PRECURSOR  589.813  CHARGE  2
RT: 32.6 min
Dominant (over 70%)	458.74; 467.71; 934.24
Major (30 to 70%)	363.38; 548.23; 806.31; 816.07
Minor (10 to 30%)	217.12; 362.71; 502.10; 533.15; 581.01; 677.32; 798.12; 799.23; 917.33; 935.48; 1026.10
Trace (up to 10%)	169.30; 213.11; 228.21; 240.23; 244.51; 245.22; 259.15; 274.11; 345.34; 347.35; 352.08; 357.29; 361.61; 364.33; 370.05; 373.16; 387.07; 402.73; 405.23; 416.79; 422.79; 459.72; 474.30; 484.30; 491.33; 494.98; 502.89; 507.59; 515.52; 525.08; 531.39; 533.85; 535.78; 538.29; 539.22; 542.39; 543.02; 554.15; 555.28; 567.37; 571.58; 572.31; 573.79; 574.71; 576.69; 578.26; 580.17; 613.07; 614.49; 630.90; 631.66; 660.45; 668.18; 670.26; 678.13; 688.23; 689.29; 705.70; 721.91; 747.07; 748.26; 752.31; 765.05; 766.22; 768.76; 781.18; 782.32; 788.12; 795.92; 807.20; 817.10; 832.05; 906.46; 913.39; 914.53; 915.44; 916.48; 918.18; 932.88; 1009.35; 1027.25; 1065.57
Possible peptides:
1. IMQEEGQPLK[Label:13C(6)] (prob. 0.99)
Chemical formula: C44[13C]6H85N13O17S
Backbone bonds with an ion: 8 of 9
From protein: PAT complex subunit CCDC47 (Ccdc47, Q9D024)
Organism: Mus musculus
Order not fixed by the main ion series: P8-L9
Peak annotations:
- 217.12: a2+
- 363.38: y3+
- 364.33: y3+ 13C
- 373.16: b3+
- 458.74: y8-H2O++
- 467.71: y8++
- 491.33: y4+
- 502.10: b4+
- 533.15: y9++
- 548.23: y5+
- 581.01: parent-H2O++
- 613.07: b5-H2O+
- 630.90: b5+
- 670.26: b6-H2O+
- 677.32: y6+
- 678.13: y6+ 13C
- 688.23: b6+
- 798.12: b7-H2O+
- 799.23: b7-NH3+
- 806.31: y7+
- 807.20: y7+ 13C
- 816.07: b7+
- 817.10: b7+ 13C
- 916.48: y8-H2O+
- 917.33: y8-NH3+
- 918.18: y8-NH3+ 13C
- 934.24: y8+
- 1009.35: b9-NH3+
- 1026.10: b9+
- 1027.25: b9+ 13C
- 1065.57: y9+

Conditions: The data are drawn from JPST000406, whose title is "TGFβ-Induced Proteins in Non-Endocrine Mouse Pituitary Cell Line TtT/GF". Species of origin: Mus musculus. Sample details: strain: TtT/GF; material: cultured cells; silac mix: vehicle (light) and SB431542 TGFβ receptor I inhibitor (heavy); fraction: fraction 4. Proteolysis was carried out with trypsin. These spectra were measured on LTQ Orbitrap. Fragment tolerance: 0.5 m/z.